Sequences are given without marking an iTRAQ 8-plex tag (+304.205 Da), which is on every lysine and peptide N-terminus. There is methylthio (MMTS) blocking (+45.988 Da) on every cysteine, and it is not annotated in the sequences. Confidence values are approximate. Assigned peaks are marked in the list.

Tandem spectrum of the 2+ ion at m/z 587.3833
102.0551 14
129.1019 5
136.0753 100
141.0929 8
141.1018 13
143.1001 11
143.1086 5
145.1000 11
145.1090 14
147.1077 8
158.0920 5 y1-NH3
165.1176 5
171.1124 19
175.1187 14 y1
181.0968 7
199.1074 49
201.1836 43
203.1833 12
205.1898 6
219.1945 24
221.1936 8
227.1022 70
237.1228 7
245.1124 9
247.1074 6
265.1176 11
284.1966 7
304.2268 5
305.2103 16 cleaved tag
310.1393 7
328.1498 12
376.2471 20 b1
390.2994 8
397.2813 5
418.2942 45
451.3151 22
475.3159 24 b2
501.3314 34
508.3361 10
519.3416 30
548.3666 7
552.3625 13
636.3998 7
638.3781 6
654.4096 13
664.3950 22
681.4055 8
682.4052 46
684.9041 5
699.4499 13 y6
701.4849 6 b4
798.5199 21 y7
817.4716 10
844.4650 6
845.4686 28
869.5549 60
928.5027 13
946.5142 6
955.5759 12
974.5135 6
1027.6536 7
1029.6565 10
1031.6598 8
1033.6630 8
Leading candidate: AVILLQGR (fairly confident)
Mods: only the fixed ones | Elemental formula: C46[13C]7H96N15[15N]O13 | Calculated monoisotopic mass: 1172.7548 Da | Error: -2.3 ppm | Share of listed intensity explained: 11% | Cleavages seen: 4 of 7 | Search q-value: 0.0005 | Stretches of unproven order: L5-G7

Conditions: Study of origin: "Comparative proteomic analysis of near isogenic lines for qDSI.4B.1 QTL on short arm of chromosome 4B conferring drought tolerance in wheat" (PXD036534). organism=Triticum aestivum. The sample: strain: near-isogenic line pair qDSI.4B.1-8; material: flag leaf; time: 7 days after anthesis; fraction: 8. The sample was digested using trypsin. The data come from Q Exactive HF.